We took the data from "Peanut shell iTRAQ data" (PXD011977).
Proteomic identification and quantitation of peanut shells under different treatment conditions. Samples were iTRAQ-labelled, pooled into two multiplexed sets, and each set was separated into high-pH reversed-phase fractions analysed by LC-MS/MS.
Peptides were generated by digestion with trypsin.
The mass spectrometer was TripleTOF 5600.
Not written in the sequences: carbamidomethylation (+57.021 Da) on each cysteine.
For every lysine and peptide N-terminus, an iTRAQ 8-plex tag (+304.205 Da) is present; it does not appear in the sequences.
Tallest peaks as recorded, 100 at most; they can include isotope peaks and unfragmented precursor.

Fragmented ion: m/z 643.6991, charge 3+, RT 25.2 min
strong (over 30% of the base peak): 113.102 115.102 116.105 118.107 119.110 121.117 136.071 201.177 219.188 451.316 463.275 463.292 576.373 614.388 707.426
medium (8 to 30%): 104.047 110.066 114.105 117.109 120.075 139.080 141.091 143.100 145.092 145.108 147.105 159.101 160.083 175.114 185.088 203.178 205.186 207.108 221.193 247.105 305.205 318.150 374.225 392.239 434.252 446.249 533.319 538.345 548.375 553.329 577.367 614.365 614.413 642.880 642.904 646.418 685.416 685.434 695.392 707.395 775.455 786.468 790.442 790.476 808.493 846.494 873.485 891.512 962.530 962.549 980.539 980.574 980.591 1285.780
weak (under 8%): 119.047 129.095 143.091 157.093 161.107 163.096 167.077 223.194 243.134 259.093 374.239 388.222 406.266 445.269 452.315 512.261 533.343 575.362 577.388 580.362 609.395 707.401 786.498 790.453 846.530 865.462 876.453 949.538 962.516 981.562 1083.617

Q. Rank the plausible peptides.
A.
* SALMTTAYTAYK (secure)

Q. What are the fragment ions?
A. 451.32 = y(1), 614.39 = y(2), 685.42 = y(3), 786.47 = y(4), 949.54 = y(5), 392.24 = b(1), 463.28 = b(2), 576.37 = b(3), 707.40 = b(4), 980.54 = b(7), 445.27 = b(2)-H2O, 790.44 = b(5)-H2O, 962.53 = b(7)-H2O, 548.38 = a(3), 113.10 = tag reporter, 114.11 = tag reporter, 115.10 = tag reporter, 116.11 = tag reporter, 117.11 = tag reporter, 118.11 = tag reporter, 119.11 = tag reporter, 121.12 = tag reporter, 452.32 = y(1) isotope

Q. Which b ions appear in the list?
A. b1, b2, b3, b4 and b7.

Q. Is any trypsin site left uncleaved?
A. No missed cleavages.